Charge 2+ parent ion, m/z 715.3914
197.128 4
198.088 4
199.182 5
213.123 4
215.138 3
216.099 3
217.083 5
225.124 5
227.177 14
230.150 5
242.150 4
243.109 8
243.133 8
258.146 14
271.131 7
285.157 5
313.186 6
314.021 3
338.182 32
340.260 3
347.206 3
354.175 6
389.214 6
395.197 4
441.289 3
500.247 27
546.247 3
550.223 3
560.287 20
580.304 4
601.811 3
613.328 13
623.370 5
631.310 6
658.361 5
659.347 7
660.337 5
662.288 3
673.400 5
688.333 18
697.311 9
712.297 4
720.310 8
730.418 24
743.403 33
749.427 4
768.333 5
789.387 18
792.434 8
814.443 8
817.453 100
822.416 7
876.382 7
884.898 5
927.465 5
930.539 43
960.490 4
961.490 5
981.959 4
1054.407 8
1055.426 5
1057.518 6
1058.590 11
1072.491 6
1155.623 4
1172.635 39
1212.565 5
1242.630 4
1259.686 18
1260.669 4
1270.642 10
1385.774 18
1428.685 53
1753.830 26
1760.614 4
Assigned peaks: y3 347.206 | y6 673.400 | y7 730.418 | y8 817.453 | y9 930.539 | y10 1058.590 | y11 1172.635 | y12 1259.686 | b2 258.146 | b4 500.247 | b5 613.328 | y11-17 1155.623 | y12-17 1242.630 | b3-18 354.175 | a2 230.150 | internal GLN 285.157
Assignment: [Carbamidomethyl]-LSNQISGLNVATR
Match probability: 80%
Alternatives: nothing close
Precursor neutral mass: 1428.768 Da

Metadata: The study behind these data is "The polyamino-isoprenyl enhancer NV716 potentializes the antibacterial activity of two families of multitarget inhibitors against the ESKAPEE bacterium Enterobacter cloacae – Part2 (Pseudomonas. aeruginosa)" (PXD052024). Sample: Pseudomonas aeruginosa BWHPSA046. Sample conditions: strain: PAO1; material: total cell lysate; extract: streptavidin enrichment of desthiobiotin-clicked proteins. Proteins were digested with trypsin. For these measurements the instrument was Q Exactive Plus. Fragments with a clear isotope pattern were recalculated as singly charged ions.